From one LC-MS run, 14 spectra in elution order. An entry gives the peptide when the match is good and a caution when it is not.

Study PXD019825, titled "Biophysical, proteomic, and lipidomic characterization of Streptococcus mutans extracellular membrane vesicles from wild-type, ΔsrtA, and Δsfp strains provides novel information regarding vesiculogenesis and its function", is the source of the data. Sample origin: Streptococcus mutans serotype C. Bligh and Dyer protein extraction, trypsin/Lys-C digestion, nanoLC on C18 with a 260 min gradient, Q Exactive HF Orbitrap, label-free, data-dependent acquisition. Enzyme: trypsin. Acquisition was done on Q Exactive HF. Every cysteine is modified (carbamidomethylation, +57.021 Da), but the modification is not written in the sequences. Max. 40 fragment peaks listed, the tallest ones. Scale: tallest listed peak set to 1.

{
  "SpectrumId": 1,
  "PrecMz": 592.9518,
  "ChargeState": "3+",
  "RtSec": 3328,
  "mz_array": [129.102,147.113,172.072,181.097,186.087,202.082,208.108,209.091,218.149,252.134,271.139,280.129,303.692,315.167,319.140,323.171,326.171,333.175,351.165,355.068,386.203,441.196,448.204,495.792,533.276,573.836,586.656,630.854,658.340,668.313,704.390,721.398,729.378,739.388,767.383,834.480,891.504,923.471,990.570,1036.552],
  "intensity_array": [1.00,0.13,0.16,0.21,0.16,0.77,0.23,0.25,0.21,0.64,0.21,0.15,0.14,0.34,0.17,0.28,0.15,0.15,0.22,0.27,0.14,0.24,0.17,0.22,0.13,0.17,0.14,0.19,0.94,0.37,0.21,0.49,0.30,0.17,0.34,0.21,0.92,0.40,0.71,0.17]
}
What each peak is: {"147.11": "y1 +K", "218.15": "y2 +A", "333.18": "y3 +D", "448.20": "y4 +D", "658.34": "y6 +PL", "729.38": "y7 +A", "202.08": "b2 +SN", "315.17": "b3 +I", "386.20": "b4 +A", "533.28": "b5 +F", "129.10": "y1-H2O", "326.17": "PLD internal", "441.20": "PLDD internal"}
Peptide: SNIAFGQSDQAPLDDAK
Estimated probability: 99%
Other candidates: -
Precursor error: +0.5 ppm
Share of listed intensity explained: 37%
Backbone bonds with an ion: 10 of 16
Protein match: ABC transporter ATP-binding protein (IGS65_003585, A0AAX1K4C0)
Neutral mass: 1775.834 Da
Probably co-isolated: QPAAFNGVVGIKPTYGR (3+), giving y6 721.40, y7 834.48, y8 891.50, y9 990.57

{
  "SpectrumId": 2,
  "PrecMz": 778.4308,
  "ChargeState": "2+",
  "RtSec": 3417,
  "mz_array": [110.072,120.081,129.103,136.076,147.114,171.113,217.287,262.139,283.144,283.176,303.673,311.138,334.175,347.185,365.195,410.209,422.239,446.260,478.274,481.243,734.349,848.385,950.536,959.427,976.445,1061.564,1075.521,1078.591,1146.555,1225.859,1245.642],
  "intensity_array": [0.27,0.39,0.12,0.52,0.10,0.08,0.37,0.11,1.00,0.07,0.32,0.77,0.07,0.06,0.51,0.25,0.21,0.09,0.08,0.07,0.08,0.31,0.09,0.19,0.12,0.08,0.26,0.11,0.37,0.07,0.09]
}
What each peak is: {"147.11": "y1 +K", "422.24": "y3 +FQ", "950.54": "y9", "1078.59": "y10 +Q", "365.20": "b3 +LNH", "478.27": "b4 +I", "129.10": "y1-H2O", "1061.56": "y10-NH3", "347.19": "b3-H2O", "110.07": "Imm-H", "120.08": "Imm-F"}
Peptide: LNHIQGISSAIFQK
Estimated probability: 90%
Other candidates: -
Precursor error: -3.1 ppm
Share of listed intensity explained: 28%
Backbone bonds with an ion: 5 of 13
Protein match: Gfo/Idh/MocA family oxidoreductase (IGS65_001655, A0AAX1K433)
Neutral mass: 1554.847 Da
Probably co-isolated: YFVAVQNCGAALDK (2+), giving y2 262.14, b2 311.14, b3 410.21, y4 446.26, b4 481.24, y7 734.35, y10 1075.52, y11 1146.56

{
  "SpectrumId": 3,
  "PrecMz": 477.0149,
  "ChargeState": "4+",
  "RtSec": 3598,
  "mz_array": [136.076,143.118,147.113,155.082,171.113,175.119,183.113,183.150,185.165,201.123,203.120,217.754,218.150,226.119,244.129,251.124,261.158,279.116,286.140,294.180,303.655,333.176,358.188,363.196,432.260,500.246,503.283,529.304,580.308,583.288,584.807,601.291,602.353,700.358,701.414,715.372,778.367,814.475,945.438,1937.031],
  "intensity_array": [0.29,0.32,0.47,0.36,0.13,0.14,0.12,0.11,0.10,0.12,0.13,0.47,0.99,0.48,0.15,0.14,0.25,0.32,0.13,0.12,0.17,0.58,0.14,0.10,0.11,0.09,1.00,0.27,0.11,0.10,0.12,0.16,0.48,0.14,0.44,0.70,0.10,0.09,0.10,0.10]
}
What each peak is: {"147.11": "y1 +K", "218.15": "y2 +A", "333.18": "y3 +D", "503.28": "y5 +GI", "602.35": "y6 +V", "701.41": "y7 +V", "201.12": "y2-NH3", "945.44": "b9-H2O", "286.14": "GID internal"}
Peptide: EALDKFGSDKIVVGIDAK
Estimated probability: 90%
Other candidates: -
Precursor error: +2.6 ppm
Share of listed intensity explained: 41%
Backbone bonds with an ion: 6 of 17
Protein match: 1-(5-phosphoribosyl)-5-[(5-phosphoribosylamino)methylideneamino] imidazole-4-carboxamide isomerase (hisA, Q8DTR2)
Neutral mass: 1904.030 Da

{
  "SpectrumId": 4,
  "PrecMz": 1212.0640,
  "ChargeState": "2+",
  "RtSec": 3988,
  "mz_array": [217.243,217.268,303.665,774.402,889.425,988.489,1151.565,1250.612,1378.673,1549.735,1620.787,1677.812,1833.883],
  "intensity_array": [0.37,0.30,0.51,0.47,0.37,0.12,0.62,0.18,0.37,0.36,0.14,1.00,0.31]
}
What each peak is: {"774.40": "y7", "889.43": "y8 +D", "988.49": "y9 +V", "1151.57": "y10 +Y", "1250.61": "y11 +V", "1378.67": "y13 +GA", "1549.74": "y15 +GN", "1620.79": "y16 +A", "1677.81": "y17 +G", "1833.88": "y19 +GV"}
Peptide: SGNPSM(ox)GVGAGNGAVYVDATANLER
Estimated probability: 90%
Other candidates: -
Precursor error: -2.0 ppm
Share of listed intensity explained: 77%
Backbone bonds with an ion: 10 of 24
Protein match: Aldehyde-alcohol dehydrogenase (adhE, A0AAX1K2M4)
Neutral mass: 2422.113 Da

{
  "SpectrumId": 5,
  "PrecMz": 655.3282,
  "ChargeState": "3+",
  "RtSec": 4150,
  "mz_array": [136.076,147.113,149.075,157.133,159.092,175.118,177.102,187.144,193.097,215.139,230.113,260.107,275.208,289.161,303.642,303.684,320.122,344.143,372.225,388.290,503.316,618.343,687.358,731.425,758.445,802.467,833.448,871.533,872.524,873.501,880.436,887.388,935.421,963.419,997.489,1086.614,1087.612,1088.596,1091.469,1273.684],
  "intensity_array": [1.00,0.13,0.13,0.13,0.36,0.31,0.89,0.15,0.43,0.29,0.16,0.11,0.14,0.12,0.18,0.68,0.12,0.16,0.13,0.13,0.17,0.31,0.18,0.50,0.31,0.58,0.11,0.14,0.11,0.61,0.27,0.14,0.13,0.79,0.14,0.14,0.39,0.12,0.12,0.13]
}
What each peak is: {"147.11": "y1 +K", "275.21": "y2 +K", "388.29": "y3 +L", "503.32": "y4 +D", "618.34": "y5 +D", "731.43": "y6 +L", "802.47": "y7 +A", "873.50": "y8 +A", "880.44": "y16++", "320.12": "b3 +GFD", "963.42": "b9", "1091.47": "b10 +Q", "177.10": "a2", "935.42": "a9", "344.14": "LDD internal"}
Peptide: GFDTERDAAQAALDDLKK
Estimated probability: 99%
Other candidates: -
Precursor error: -1.0 ppm
Share of listed intensity explained: 45%
Backbone bonds with an ion: 11 of 17
Protein match: Chaperone protein DnaK (dnaK, O06942)
Neutral mass: 1962.963 Da

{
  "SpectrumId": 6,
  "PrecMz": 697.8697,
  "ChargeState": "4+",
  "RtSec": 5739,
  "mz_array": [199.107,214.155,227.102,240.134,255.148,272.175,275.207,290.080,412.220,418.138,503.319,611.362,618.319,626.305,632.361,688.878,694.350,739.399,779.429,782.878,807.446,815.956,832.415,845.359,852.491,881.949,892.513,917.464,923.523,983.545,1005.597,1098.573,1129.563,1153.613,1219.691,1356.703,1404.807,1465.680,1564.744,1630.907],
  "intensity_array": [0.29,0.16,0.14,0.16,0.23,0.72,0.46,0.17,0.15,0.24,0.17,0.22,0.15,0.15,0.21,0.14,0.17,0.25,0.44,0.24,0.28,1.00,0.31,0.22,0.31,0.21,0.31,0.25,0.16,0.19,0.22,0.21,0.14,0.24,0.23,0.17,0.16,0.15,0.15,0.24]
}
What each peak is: {"275.21": "y2 +KK", "503.32": "y4 +LD", "632.36": "y5 +E", "779.43": "y6 +F", "892.51": "y7 +L", "1005.60": "y8 +L", "1219.69": "y10 +DV", "1404.81": "y12 +GK", "1630.91": "y14 +PE", "815.96": "y14++", "845.36": "b7", "807.45": "y14-NH3++", "272.18": "a2", "199.11": "PE-CO internal", "227.10": "PE internal", "290.08": "CE internal", "412.22": "PEGK internal", "418.14": "CEQ internal"}
Peptide: WICEQAGVTLPEGKDVLLFELDKK
Estimated probability: 90%
Other candidates: -
Precursor error: -0.7 ppm
Share of listed intensity explained: 56%
Backbone bonds with an ion: 10 of 23
Protein match: Aldehyde-alcohol dehydrogenase (adhE, A0AAX1K2M4)
Neutral mass: 2787.450 Da

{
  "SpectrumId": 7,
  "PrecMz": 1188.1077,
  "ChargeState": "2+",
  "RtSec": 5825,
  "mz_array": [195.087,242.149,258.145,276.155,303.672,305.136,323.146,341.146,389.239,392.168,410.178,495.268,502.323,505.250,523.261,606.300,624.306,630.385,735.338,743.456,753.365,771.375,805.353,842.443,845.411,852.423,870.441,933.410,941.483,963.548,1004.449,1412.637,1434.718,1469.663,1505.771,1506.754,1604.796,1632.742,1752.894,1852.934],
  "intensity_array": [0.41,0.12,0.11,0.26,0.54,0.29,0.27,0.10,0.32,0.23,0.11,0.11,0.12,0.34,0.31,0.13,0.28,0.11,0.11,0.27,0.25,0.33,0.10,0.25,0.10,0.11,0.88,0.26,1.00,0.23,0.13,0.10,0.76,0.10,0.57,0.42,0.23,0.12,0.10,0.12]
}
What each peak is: {"276.16": "y2 +EK", "389.24": "y3 +I", "502.32": "y4 +I", "630.39": "y5 +Q", "743.46": "y6 +L", "963.55": "y8 +GY", "1434.72": "y12", "1505.77": "y13 +A", "1852.93": "y16 +TFV", "195.09": "b2 +HG", "323.15": "b3 +Q", "410.18": "b4 +S", "523.26": "b5 +I", "624.31": "b6 +T", "771.38": "b7 +F", "870.44": "b8 +V", "941.48": "b9 +A", "1412.64": "b13", "1469.66": "b14 +G", "735.34": "b14++", "1632.74": "b15 +Y", "258.15": "y2-H2O", "305.14": "b3-H2O", "392.17": "b4-H2O", "505.25": "b5-H2O", "606.30": "b6-H2O", "753.37": "b7-H2O", "852.42": "b8-H2O", "495.27": "a5", "242.15": "LQ internal", "341.15": "PNE internal"}
Peptide: HGQSITFVAPNEMGYLQIIEK
Estimated probability: 99%
Other candidates: -
Precursor error: +0.7 ppm
Share of listed intensity explained: 80%
Backbone bonds with an ion: 15 of 20
Protein match: DEAD-box ATP-dependent RNA helicase CshA (cshA, A0AAX1K0W5)
Neutral mass: 2374.201 Da

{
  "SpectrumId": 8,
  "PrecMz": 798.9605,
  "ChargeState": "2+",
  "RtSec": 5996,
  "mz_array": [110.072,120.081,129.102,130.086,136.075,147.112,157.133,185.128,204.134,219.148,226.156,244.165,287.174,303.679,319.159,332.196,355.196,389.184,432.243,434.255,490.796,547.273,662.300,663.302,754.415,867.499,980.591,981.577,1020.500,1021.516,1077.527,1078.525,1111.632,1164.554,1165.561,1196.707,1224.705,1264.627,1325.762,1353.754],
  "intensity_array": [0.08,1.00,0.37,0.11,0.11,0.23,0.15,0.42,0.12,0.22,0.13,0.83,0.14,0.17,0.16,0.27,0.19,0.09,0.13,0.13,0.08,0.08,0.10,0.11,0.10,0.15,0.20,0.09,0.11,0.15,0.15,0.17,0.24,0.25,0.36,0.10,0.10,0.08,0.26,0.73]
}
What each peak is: {"147.11": "y1 +K", "244.17": "y2 +P", "754.42": "b6", "867.50": "b7 +L", "434.26": "b7++", "980.59": "b8 +L", "490.80": "b8++", "1111.63": "b9 +M", "1224.71": "b10 +L", "1353.75": "b11 +E", "129.10": "y1-H2O", "130.09": "y1-NH3", "226.16": "y2-H2O", "355.20": "y3-H2O", "1325.76": "a11"}
Peptide: RNEILQLLMLEPK
Estimated probability: 99%
Other candidates: -
Precursor error: -0.3 ppm
Share of listed intensity explained: 44%
Backbone bonds with an ion: 7 of 12
Protein match: Fe-S cluster assembly ATPase SufC (sufC, A0AAX1K0V3)
Neutral mass: 1595.906 Da

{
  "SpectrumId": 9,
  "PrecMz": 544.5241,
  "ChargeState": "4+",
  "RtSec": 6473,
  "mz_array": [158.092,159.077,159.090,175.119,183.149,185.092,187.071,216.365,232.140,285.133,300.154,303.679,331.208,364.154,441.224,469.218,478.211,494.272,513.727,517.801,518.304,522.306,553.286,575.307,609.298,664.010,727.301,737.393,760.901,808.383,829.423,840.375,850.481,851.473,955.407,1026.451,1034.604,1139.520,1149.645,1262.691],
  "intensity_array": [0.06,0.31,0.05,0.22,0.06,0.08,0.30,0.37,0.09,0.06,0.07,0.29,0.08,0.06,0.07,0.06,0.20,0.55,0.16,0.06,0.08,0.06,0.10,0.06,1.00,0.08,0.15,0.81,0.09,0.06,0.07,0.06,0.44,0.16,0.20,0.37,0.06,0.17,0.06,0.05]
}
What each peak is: {"175.12": "y1 +R", "232.14": "y2 +G", "331.21": "y3 +V", "494.27": "y4 +Y", "609.30": "y5 +D", "737.39": "y6 +K", "850.48": "y7 +L", "1034.60": "y9 +AL", "517.80": "y9++", "575.31": "y10++ +D", "1262.69": "y11 +L", "760.90": "y13++ +EE", "829.42": "y14++ +H", "553.29": "y14+++", "187.07": "b2 +AD", "1026.45": "b9", "513.73": "b9++", "158.09": "y1-NH3", "159.08": "a2", "185.09": "PS internal", "285.13": "FH internal", "300.15": "LDA internal", "469.22": "PSFH internal", "727.30": "PSFHEE internal"}
Peptide: ADPSFHEELDALLKDYVGR
Estimated probability: 99%
Other candidates: -
Precursor error: +1.3 ppm
Share of listed intensity explained: 72%
Backbone bonds with an ion: 13 of 18
Protein match: Tryptophan synthase beta chain (trpB, Q8DVF3)
Neutral mass: 2174.067 Da

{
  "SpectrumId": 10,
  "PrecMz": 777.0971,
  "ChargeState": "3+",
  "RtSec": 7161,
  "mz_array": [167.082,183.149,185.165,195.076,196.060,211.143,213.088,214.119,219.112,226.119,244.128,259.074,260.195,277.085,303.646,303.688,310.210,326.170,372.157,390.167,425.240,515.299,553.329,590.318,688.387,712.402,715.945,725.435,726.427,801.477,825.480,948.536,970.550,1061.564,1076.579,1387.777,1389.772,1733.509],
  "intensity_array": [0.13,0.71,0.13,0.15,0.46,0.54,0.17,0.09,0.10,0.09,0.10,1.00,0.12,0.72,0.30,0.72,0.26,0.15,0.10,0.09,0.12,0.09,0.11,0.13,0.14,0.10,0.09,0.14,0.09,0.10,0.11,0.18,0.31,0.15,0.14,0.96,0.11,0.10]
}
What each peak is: {"260.20": "y2 +LK", "688.39": "y6", "801.48": "y7 +I", "948.54": "y8 +F", "1076.58": "y9 +Q", "1387.78": "y12 +PTI", "970.55": "y17++", "277.09": "b2 +EM(ox)", "390.17": "b3 +L", "213.09": "b2-CH4SO", "259.07": "b2-H2O", "326.17": "b3-CH4SO", "372.16": "b3-H2O", "183.15": "LP-CO internal", "211.14": "LP internal", "244.13": "DK internal", "310.21": "PIV internal", "425.24": "PIVD internal", "553.33": "PIVDK internal"}
Peptide: EM(ox)LPIVDKPTIQFIVEEALK
Estimated probability: 90%
Other candidates: -
Precursor error: +1.9 ppm
Share of listed intensity explained: 65%
Backbone bonds with an ion: 8 of 19
Protein match: UTP--glucose-1-phosphate uridylyltransferase (gluA, O66123)
Neutral mass: 2328.269 Da

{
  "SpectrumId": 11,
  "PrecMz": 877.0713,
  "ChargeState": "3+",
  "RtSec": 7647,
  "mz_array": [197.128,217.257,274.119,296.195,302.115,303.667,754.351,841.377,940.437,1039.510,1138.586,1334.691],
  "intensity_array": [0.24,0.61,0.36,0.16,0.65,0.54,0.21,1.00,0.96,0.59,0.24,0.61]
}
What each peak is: {"754.35": "y6", "841.38": "y7 +S", "940.44": "y8 +V", "1039.51": "y9 +V", "1138.59": "y10 +V", "1334.69": "y12 +PV", "302.12": "b2 +DW", "274.12": "a2", "197.13": "PV internal", "296.20": "PVV internal"}
Peptide: DWLDSMTEADMPVVVVSNNSYTR
Estimated probability: 90%
Other candidates: -
Precursor error: +3.2 ppm
Share of listed intensity explained: 81%
Backbone bonds with an ion: 7 of 22
Protein match: YqeG family HAD IIIA-type phosphatase (IGS65_009370, A0AAX1K270)
Neutral mass: 2628.192 Da

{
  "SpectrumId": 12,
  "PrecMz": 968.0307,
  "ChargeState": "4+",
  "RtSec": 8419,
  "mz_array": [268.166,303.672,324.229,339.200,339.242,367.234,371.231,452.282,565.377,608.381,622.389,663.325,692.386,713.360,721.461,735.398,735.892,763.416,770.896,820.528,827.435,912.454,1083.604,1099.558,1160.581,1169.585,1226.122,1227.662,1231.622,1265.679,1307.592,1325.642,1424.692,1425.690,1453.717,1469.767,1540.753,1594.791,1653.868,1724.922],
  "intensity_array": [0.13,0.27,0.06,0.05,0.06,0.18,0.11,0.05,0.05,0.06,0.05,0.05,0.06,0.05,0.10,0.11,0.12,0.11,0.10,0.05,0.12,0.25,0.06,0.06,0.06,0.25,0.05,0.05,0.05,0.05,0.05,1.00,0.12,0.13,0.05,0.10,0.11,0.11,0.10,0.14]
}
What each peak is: {"912.45": "y8", "1325.64": "y12", "663.33": "y12++", "1424.69": "y13 +V", "1594.79": "y15 +GI", "371.23": "b4", "1083.60": "b11", "1227.66": "b13 +GS", "1469.77": "b15 +IE", "735.40": "b15++", "1724.92": "b18 +IAA", "268.17": "PLG internal", "367.23": "PLGV internal", "1425.69": "y13 iso1"}
Peptide: TVGIIGEDKVAGSIEIAAPLGVLAGIVPTTNPTSTTMFK
Estimated probability: 60%
Other candidates: other (40%)
Neutral mass: 3868.094 Da

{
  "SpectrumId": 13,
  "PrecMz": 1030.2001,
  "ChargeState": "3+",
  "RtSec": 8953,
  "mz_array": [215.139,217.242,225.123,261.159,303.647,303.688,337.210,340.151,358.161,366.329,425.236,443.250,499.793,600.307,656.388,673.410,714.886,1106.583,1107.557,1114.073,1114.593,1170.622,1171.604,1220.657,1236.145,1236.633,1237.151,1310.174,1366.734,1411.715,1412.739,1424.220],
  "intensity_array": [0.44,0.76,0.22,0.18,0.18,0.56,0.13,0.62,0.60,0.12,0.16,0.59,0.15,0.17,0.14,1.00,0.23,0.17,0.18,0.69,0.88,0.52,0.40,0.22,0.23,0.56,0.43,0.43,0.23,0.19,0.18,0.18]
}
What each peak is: {"673.41": "y6", "337.21": "y6++", "443.25": "y8++ +PD", "499.79": "y9++ +L", "714.89": "y12++ +PFW", "1114.07": "y20++", "1170.62": "y21++ +I", "1236.15": "y22++ +M", "358.16": "b3 +ELD", "656.39": "y6-NH3", "225.12": "b2-H2O", "340.15": "b3-H2O", "600.31": "b5-H2O", "215.14": "a2", "261.16": "LF internal"}
Peptide: ELDLFMISQEVGQGLPFWLPDGATIRR
Estimated probability: 90%
Other candidates: -
Precursor error: -2.2 ppm
Share of listed intensity explained: 50%
Backbone bonds with an ion: 8 of 26
Protein match: Threonine--tRNA ligase (thrS, Q8DT12)
Neutral mass: 3087.578 Da

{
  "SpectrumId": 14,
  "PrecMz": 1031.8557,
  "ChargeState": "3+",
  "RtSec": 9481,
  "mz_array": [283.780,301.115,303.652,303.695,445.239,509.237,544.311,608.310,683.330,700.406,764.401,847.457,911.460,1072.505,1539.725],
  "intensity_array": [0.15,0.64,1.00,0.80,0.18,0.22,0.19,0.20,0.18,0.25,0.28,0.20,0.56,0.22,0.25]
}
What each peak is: {"509.24": "y5", "608.31": "y6 +V", "764.40": "y8 +GV", "911.46": "y9 +F", "1539.73": "y16", "301.12": "b3 +DGQ", "445.24": "y5-CH4SO", "544.31": "y6-CH4SO"}
Peptide: DGQIELSNDVIATVVGGSANEIFGVVGM(ox)ASK
Estimated probability: 60%
Other candidates: other (40%)
Neutral mass: 3092.545 Da